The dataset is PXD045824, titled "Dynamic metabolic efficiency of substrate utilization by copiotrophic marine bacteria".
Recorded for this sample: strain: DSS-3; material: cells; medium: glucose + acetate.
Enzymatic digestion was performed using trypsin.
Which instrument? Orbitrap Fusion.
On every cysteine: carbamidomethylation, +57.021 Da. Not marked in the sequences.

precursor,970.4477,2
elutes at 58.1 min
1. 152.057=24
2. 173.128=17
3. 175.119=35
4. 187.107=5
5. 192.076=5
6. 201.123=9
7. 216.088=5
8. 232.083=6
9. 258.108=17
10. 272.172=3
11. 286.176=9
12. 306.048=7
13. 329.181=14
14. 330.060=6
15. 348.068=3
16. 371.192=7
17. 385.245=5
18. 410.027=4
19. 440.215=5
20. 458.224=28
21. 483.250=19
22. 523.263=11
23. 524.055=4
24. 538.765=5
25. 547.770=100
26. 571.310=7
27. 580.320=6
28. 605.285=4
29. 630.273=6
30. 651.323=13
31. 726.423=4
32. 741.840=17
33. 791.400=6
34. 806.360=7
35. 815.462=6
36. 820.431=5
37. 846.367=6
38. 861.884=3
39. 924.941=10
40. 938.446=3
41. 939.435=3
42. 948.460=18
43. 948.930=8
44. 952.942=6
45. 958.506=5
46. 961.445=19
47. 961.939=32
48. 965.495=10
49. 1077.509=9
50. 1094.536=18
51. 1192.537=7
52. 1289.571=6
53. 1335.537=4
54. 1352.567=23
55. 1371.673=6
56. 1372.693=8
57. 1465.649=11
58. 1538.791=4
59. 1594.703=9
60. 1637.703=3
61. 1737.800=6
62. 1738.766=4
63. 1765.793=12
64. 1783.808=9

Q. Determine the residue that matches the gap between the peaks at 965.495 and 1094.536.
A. Gap 129.041: glutamate (E), residue mass 129.043.

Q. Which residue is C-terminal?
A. Arginine, R.

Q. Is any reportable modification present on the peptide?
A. The answer is no.

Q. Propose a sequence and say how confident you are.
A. SLQEICDEGTRQGYQR
How sure: 0.99
Close rivals: none

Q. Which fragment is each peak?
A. 175.119 y1, 523.263 y4, 651.323 y5, 965.495 y8, 483.250 y8^2, 1094.536 y9, 547.770 y9^2, 605.285 y10^2, 741.840 y12^2, 806.360 y13^2, 201.123 b2, 329.181 b3, 458.224 b4, 571.310 b5, 846.367 b7, 1289.571 b11, 1765.793 b15, 948.460 y8-NH3, 1077.509 y9-NH3, 538.765 y9-H2O^2, 1192.537 y10-NH3, 1352.567 y11-NH3, 1465.649 y12-NH3, 1594.703 y13-NH3, 861.884 y14-NH3^2, 440.215 b4-H2O, 173.128 a2, 961.445 precursor-H2O^2, 961.939 precursor-NH3^2, 258.108 QE internal, 371.192 LQE internal

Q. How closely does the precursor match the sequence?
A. The m/z calculates to 970.4500, so the error is -2.3 ppm.

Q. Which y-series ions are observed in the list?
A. y1, y4, y5, y8, y9, y10, y12 and y13.

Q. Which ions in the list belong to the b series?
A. b2, b3, b4, b5, b7, b11 and b15.

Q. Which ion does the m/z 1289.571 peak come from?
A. Ion b11 is the peak at m/z 1289.571: the first 11 residues (SLQEICDEGTR), charge 1+.